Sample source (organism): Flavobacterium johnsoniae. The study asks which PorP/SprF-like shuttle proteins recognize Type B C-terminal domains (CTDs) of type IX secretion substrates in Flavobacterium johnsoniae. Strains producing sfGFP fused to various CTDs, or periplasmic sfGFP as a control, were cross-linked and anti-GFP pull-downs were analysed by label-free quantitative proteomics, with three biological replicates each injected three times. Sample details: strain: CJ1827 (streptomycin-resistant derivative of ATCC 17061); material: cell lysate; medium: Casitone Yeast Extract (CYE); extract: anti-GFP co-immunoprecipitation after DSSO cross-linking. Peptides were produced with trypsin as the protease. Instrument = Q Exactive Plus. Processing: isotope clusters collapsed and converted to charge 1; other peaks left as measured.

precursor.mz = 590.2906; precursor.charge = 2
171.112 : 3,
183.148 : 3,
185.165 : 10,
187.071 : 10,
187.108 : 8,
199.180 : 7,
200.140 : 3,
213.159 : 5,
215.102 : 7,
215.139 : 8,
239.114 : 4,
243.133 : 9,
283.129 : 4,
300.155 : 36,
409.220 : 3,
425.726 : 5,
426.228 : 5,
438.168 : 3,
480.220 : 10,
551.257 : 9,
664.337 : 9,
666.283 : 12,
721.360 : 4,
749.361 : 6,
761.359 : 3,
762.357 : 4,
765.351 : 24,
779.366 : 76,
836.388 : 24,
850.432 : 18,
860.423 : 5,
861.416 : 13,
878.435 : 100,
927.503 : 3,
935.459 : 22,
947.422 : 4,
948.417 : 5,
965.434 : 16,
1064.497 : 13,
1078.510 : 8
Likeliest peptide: TIESEESEKK [90%]
Modified residues: none; Molecular formula: C48H82N12O22; Calculated mass: 1178.5667 Da; Precursor error: -0.0 ppm; Matched intensity: 14%; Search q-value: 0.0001; Protein: Aromatic alcohol reductase (BKM63_14145, A0A1J7BSS8); Protein positions: 41-50; Protein's organism: Flavobacterium johnsoniae; Neutral mass: 1178.567 Da; Residues the ladder does not order: E5-K10
Assigned peaks: 836.388 is y7, 965.434 is y8, 1078.510 is y9, 215.139 is b2, 749.361 is y6, 948.417 is y8-NH3, 947.422 is y8-H2O